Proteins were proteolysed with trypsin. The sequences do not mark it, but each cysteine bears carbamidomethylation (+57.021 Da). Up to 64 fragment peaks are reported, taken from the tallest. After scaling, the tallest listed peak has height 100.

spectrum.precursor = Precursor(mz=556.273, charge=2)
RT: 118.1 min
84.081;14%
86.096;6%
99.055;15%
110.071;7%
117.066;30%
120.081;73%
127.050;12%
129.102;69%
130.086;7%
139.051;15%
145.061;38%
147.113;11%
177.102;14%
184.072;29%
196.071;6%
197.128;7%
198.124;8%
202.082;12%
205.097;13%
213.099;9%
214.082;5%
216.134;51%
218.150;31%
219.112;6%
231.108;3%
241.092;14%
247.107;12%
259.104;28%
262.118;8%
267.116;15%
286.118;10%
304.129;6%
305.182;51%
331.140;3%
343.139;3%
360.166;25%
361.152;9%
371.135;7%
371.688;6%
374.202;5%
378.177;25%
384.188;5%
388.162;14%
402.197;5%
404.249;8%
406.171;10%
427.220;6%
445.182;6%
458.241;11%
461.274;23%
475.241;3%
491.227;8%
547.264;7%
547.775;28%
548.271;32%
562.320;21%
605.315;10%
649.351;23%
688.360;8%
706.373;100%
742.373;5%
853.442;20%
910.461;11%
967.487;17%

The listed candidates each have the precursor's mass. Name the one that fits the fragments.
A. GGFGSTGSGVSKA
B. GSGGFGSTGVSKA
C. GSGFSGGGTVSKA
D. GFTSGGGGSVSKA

Best fit: B
The b and y ion matches total 8 for A, 15 for B, 8 for C and 5 for D.

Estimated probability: 0.99
Labelled peaks: 84.081 = K-NH3 immonium | 117.066 = a2 | 120.081 = F immonium | 127.050 = b2-H2O | 145.061 = b2 | 177.102 = internal GF-CO | 184.072 = b3-H2O | 198.124 = internal SK-H2O | 202.082 = b3 | 205.097 = internal GF | 216.134 = internal SK | 218.150 = y2 | 231.108 = a4 | 241.092 = b4-H2O | 259.104 = b4 | 262.118 = internal GGF | 305.182 = y3 | 378.177 = a5 | 388.162 = b5-H2O | 404.249 = y4 | 406.171 = b5 | 427.220 = y9²⁺ | 445.182 = b6-H2O | 461.274 = y5 | 475.241 = y11-H2O²⁺ | 547.264 = precursor-H2O²⁺ | 562.320 = y6 | 649.351 = y7 | 688.360 = y8-H2O | 706.373 = y8 | 853.442 = y9 | 910.461 = y10 | 967.487 = y11